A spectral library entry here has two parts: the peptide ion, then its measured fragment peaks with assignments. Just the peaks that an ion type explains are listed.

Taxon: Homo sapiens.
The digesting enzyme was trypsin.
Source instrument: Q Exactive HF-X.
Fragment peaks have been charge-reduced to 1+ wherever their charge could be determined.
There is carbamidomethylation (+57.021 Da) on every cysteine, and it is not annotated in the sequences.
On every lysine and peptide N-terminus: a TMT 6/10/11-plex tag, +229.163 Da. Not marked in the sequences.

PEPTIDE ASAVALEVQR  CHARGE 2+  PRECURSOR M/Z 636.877
101.071 : 82 = imm Q
102.055 : 64 = imm E
112.087 : 71 = imm R-NH3
158.093 : 99 = y1-NH3
175.119 : 579 = y1
230.171 : 999 = whole tag
273.213 : 178 = a1
286.152 : 157 = y2-NH3
301.208 : 203 = b1
303.178 : 53 = y2
314.172 : 37 = int. ALE
329.183 : 39 = int. SAVA
360.246 : 51 = a2
385.221 : 39 = y3-NH3
388.240 : 143 = b2
402.247 : 223 = y3
431.283 : 70 = a3
459.278 : 271 = b3
530.352 : 59 = a4
558.346 : 342 = b4
629.384 : 663 = b5
715.412 : 33 = y6
742.468 : 107 = b6
871.512 : 128 = b7
972.547 : 37 = y9
Est. probability: 0.99